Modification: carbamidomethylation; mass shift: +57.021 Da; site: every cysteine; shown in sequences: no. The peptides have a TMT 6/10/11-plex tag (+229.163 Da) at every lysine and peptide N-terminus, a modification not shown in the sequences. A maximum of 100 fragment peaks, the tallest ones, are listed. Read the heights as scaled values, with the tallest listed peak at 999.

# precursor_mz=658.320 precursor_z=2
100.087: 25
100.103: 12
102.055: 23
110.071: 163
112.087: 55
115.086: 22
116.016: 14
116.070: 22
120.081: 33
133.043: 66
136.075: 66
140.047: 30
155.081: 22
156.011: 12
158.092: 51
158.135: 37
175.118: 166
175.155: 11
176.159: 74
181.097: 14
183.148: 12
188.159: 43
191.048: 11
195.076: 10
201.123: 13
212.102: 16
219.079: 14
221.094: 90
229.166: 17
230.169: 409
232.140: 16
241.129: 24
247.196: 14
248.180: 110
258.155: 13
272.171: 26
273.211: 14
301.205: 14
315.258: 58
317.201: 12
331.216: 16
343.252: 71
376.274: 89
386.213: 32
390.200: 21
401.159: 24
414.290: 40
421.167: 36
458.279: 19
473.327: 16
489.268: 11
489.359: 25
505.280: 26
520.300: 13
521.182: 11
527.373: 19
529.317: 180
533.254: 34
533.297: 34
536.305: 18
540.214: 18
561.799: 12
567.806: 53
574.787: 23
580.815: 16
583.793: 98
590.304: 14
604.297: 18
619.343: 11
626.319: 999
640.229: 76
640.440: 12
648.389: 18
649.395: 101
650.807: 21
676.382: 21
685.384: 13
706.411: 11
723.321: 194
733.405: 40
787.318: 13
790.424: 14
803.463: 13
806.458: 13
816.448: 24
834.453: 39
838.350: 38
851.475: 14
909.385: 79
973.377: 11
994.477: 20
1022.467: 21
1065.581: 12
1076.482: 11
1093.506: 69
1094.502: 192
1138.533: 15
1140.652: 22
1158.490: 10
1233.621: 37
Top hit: LADFGTCM[+15.9949]R (confidence 0.99)
Modified residues: oxidation on M8
Monoisotopic mass: 1314.6263 Da
Explained intensity: 53%
Backbone bonds with an ion: 8 of 8
Assignments: 626.319 -> p-CH4SO++ | 230.169 -> cleaved tag | 723.321 -> y6-CH4SO | 529.317 -> b3 | 175.118 -> y1 | 909.385 -> y8-CH4SO | 343.252 -> b1 | 133.043 -> imm(C(cam)) | 315.258 -> a1 | 112.087 -> imm(R-NH3) | 158.092 -> y1-NH3 | 414.290 -> b2 | 733.405 -> b5 | 834.453 -> b6 | 838.350 -> y7-CH4SO | 120.081 -> imm(F) | 816.448 -> b6-H2O | 676.382 -> b4 | 994.477 -> b7 | 648.389 -> a4 | 787.318 -> y6 | 806.458 -> a6 | 258.155 -> y2-CH4SO | 973.377 -> y8

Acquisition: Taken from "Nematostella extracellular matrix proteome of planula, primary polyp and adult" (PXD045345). Sampled organism(s): Nematostella vectensis. Conditions of this sample: material: decellularized mesoglea (extracellular matrix). Proteolytic enzyme: trypsin. The spectra were recorded on Q Exactive.